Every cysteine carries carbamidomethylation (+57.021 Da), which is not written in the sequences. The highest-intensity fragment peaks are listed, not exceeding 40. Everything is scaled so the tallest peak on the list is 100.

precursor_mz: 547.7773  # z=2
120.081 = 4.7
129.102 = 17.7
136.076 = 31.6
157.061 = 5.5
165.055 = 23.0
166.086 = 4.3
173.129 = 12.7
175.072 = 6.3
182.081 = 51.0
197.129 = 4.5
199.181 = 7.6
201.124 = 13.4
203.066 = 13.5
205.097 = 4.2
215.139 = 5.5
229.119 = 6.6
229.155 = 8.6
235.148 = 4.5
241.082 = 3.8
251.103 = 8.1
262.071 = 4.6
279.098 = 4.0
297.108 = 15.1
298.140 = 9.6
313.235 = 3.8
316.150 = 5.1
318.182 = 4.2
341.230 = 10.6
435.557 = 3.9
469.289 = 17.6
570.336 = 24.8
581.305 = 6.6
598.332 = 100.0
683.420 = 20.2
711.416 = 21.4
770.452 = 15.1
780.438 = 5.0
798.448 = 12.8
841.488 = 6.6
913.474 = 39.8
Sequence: RAIQEISDY
Reliability: 99%
PTMs: none
Chemical formula: C47H75N13O17
Mass error: -0.3 ppm
Explained intensity: 78%
Protein: UDP-glucuronosyltransferase (ugt-49, Q17399)
Residues: 313-321
Protein's organism: Caenorhabditis elegans
Observed mass: 1093.540 Da
Interpreted peaks: 182.081 y1; 297.108 y2; 341.230 b3; 469.289 b4; 235.148 b4^2+; 598.332 b5; 711.416 b6; 798.448 b7; 913.474 b8; 279.098 y2-18; 581.305 b5-17; 780.438 b7-18; 313.235 a3; 570.336 a5; 683.420 a6; 770.452 a7; 173.129 internal-IS-28; 175.072 internal-SD-28; 201.124 internal-IS; 203.066 internal-SD; 298.140 internal-ISD-18; 316.150 internal-ISD; 136.076 imm Y

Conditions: Derived from Caenorhabditis elegans. Sample conditions: strain: syp-4::ha(ie29); gfp::cosa-1(meIs8); genotype: HA-tagged SYP-4, GFP-tagged COSA-1; material: meiotic nuclei from germline; time: young adult (48 hours after L1); medium: peptone-enriched nematode growth medium with E. coli OP50; treatment: bait: anti-HA antibody (SYP-4::HA); extract: anti-HA immunoprecipitation, in-gel digestion. Protease used: chymotrypsin.